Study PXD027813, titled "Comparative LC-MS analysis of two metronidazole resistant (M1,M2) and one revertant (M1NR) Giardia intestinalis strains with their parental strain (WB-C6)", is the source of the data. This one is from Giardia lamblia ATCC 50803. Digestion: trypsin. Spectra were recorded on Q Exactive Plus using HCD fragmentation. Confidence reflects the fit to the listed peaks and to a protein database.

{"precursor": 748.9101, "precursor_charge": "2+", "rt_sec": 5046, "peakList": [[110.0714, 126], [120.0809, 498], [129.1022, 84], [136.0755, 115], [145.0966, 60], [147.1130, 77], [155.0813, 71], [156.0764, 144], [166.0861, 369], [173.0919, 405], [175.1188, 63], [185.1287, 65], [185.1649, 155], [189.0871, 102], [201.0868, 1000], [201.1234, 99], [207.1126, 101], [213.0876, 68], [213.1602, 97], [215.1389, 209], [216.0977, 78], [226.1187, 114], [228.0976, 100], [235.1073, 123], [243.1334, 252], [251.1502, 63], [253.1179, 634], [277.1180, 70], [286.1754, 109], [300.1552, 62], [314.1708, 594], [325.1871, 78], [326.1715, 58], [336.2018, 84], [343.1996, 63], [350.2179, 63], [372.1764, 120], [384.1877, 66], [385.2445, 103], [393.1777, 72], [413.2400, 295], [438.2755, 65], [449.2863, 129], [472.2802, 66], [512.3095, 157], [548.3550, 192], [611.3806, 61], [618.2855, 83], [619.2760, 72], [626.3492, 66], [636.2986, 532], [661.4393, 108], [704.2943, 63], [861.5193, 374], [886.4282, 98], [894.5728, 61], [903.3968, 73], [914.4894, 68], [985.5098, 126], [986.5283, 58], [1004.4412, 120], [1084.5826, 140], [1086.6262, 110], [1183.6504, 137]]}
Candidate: AEIVVVHLPQGTSF
Probability correct: 99%
Mods: none; Molecular formula: C69H109N17O20; Error: +1.4 ppm; Explained intensity: 74%; Bond coverage: 9 of 13; Protein match: Arginine deiminase (GL50803_00112103, E2RU36); Residues: 23-36
Labelled peaks:
- imm. H, 110.0714
- imm. F, 120.0809
- y1+, 166.0861
- a2+, 173.0919
- int. IV-CO, 185.1649
- int. TS, 189.0871
- b2+, 201.0868
- int. IV, 213.1602
- int. EI-CO, 215.1389
- int. PQ, 226.1187
- y2-H2O+, 235.1073
- int. EI, 243.1334
- int. HL, 251.1502
- y2+, 253.1179
- a3+, 286.1754
- b3+, 314.1708
- int. VVH, 336.2018
- int. VHL, 350.2179
- int. PQGT, 384.1877
- a4+, 385.2445
- y4-H2O+, 393.1777
- b4+, 413.2400
- int. VVHL, 449.2863
- b5+, 512.3095
- b6+, 611.3806
- y6-H2O+, 618.2855
- y6-NH3+, 619.2760
- y6+, 636.2986
- b8+, 861.5193
- y9+, 985.5098
- y10+, 1084.5826
- b10+, 1086.6262
- y11+, 1183.6504